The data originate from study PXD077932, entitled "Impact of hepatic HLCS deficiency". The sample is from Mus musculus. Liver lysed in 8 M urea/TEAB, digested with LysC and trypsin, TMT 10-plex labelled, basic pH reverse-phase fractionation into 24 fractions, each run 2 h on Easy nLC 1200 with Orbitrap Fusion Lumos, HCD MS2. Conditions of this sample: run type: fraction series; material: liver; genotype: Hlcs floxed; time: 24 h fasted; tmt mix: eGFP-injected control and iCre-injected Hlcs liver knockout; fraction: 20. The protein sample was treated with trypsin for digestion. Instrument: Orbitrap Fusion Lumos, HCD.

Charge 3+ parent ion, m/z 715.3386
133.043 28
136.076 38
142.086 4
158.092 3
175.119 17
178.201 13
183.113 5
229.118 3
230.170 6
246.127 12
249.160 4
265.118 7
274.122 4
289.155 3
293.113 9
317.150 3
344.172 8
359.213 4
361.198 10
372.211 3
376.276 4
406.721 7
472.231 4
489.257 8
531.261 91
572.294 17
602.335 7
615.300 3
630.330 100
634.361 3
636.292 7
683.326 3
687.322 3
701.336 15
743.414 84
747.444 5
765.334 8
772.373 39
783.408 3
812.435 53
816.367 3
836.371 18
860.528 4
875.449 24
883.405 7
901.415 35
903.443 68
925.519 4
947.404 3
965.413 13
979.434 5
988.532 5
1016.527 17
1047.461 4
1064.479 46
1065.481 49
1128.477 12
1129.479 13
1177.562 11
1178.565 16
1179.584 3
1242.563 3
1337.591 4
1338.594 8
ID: [TMT6plex]-EGDVLC[Carbamidomethyl]IYEAEM[Oxidation]QWR [very strong]
Molecular formula: C90[13C]4H143N22[15N]O30S2 | Error: +1.1 ppm | Explained intensity: 85% | Cleavages seen: 13 of 14 | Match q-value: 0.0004 | Precursor neutral mass: 2142.994 Da | Residues whose order the peaks leave open: G2-D3
Matched peaks: immonium C(cam) (133.043), immonium Y (136.076), y1-NH3 (158.092), y1 (175.119), intact tag (230.170), internal-LC[Carbamidomethyl]-CO (246.127), internal-YE-CO (265.118), internal-LC[Carbamidomethyl] (274.122), internal-YE (293.113), y2-NH3 (344.172), b1 (359.213), y2 (361.198), y3-NH3 (472.231), y3 (489.257), b3 (531.261), y4-CH4SO (572.294), a4 (602.335), b4 (630.330), y4 (636.292), y5-CH4SO (701.336), b5 (743.414), y5 (765.334), y6-CH4SO (772.373), y6 (836.371), a6 (875.449), y7-CH4SO (901.415), b6 (903.443), y7-H2O (947.404), y7 (965.413), a7 (988.532), b7 (1016.527), y8-CH4SO (1064.479), y8-CH4SO isotope (1065.481), y8 (1128.477), y8 isotope (1129.479), y9-CH4SO (1177.562), y9-CH4SO isotope (1178.565), b8 (1179.584), y10-CH4SO (1337.591)